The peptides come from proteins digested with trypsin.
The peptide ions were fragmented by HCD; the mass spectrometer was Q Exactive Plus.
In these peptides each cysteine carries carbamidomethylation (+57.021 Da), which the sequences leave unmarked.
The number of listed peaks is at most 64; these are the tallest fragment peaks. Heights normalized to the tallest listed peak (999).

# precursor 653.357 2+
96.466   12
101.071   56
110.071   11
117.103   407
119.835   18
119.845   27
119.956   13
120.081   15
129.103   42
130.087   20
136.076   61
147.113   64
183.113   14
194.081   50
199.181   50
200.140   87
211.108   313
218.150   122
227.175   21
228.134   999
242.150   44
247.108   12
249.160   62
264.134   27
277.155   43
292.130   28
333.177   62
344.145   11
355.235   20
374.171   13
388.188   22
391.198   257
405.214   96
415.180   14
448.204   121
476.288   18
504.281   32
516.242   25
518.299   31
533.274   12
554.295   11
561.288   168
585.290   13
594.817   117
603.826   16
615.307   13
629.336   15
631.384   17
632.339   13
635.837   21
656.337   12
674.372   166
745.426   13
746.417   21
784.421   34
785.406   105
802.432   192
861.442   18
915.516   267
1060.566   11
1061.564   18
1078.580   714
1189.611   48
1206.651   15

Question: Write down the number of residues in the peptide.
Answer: Its length is 11 residues.

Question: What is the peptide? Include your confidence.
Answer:
#1 VQYLQILDDAK: secure

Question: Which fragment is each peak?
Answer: 228.134 b2, 1078.580 y9, 211.108 b2-NH3, 915.516 y8, 391.198 b3, 802.432 y7, 561.288 y5, 674.372 y6, 218.150 y2, 448.204 y4, 594.817 y10-H2O^2, 785.406 y7-NH3, 405.214 internal QYL, 200.140 a2, 147.113 y1, 333.177 y3, 249.160 internal YL-CO, 136.076 imm. Y, 101.071 imm. Q, 199.181 internal IL-CO, 1189.611 y10-NH3, 242.150 internal LQ, 277.155 internal YL, 129.103 y1-H2O, 784.421 y7-H2O, 504.281 b4, 518.299 internal YLQI, 292.130 internal QY, 264.134 internal QY-CO, 227.175 internal IL, 355.235 internal LQI, 130.087 y1-NH3, 476.288 a4, 603.826 y10^2, 415.180 internal LDDA, 632.339 b5, 745.426 b6, 374.171 b3-NH3, 533.274 internal QYLQ, 1060.566 y9-H2O, 344.145 internal LDD